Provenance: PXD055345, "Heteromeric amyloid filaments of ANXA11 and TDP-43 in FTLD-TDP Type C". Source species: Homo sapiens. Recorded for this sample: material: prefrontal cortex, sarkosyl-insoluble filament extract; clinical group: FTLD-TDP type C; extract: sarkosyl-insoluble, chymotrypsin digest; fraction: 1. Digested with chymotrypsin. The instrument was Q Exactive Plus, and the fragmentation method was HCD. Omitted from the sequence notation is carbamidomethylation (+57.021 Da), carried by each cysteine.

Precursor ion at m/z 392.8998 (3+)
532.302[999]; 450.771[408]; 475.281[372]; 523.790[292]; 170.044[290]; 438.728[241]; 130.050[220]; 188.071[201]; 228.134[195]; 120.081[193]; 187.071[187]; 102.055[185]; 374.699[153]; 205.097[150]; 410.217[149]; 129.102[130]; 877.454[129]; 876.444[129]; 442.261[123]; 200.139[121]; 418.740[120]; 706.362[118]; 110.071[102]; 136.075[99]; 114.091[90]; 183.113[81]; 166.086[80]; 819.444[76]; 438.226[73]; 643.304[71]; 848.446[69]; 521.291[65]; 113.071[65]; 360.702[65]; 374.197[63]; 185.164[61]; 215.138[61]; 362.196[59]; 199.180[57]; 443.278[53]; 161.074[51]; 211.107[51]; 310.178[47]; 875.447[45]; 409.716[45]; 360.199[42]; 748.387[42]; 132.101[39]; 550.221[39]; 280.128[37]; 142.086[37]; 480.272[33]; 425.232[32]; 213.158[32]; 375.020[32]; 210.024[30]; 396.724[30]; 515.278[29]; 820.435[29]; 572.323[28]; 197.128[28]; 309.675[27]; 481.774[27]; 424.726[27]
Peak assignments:
- y5 2+, 362.196
- y6 2+ +I, 418.740
- y7 2+ +L, 475.281
- y8 2+ +N, 532.302
- b2 +IN, 228.134
- y5-NH3, 706.362
- y6-NH3, 819.444
- y8-NH3 2+, 523.790
- b2-NH3, 211.107
- a2, 200.139
- int. NLIT, 442.261
- imm. Y, 136.075
Putative IDs: {"INLITRQRY": "99%"}
Modifications: none
Molecular formula: C52H89N17O14
Calculated mass: 1175.6775 Da
Error: +0.1 ppm
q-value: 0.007
Protein: Pro-neuropeptide Y (NPY, P01303)
Residues: 56-64
Protein's organism: Homo sapiens
Observed mass: 1175.678 Da